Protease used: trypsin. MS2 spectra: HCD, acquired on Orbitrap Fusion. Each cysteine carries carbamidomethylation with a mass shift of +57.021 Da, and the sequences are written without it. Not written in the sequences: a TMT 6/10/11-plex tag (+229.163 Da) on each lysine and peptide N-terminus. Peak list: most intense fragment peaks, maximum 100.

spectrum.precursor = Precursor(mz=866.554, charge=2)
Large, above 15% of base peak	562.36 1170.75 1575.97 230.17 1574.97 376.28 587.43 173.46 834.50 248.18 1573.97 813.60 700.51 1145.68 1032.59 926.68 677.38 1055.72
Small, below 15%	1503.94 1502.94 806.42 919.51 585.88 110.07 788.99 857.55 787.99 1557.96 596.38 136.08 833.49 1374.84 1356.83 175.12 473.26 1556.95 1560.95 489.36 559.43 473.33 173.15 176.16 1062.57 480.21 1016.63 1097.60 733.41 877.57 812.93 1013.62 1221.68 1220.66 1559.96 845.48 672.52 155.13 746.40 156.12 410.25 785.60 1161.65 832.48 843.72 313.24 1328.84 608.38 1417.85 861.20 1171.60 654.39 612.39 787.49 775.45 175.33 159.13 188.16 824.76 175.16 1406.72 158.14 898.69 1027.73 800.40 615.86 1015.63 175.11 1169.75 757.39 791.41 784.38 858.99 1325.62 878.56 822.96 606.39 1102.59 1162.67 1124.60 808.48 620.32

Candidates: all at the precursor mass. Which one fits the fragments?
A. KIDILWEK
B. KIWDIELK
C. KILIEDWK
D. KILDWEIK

Candidate C, KILIEDWK. Number of matched b and y ions: 6 for A, 7 for B, 15 for C and 9 for D.

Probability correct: 99%
Explained peaks: 230.17 = cleaved tag, 376.28 = y1, 559.43 = a1, 562.36 = y2, 585.88 = b6++, 587.43 = b1, 672.52 = a2, 677.38 = y3, 700.51 = b2, 785.60 = a3, 806.42 = y4, 813.60 = b3, 857.55 = p-H2O++, 898.69 = a4, 919.51 = y5, 926.68 = b4, 1027.73 = a5, 1032.59 = y6, 1055.72 = b5, 1145.68 = y7, 1170.75 = b6, 1328.84 = a7, 1356.83 = b7